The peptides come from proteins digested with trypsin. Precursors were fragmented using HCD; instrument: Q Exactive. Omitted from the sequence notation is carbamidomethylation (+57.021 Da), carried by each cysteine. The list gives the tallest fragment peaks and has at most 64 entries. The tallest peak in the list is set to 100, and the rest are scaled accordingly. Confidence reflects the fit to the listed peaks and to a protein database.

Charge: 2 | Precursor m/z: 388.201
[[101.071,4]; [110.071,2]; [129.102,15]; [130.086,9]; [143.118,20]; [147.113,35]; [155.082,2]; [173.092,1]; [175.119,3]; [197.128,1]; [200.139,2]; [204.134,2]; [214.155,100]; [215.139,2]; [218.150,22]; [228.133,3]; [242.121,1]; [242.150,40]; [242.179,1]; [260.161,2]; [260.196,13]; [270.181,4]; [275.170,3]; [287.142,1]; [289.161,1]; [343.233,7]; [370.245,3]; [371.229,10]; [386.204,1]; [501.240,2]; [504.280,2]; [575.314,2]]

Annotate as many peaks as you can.
y_1: 147.113
y_2: 218.150
y_3: 275.170
y_5: 504.280
y_6: 575.314
y_1-18: 129.102
y_1-17: 130.086
y_2-18: 200.139
y_4-17: 386.204
a_2: 173.092
Imm-Q: 101.071

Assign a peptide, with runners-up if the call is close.
EAATQGAK
Match confidence: very high, 99%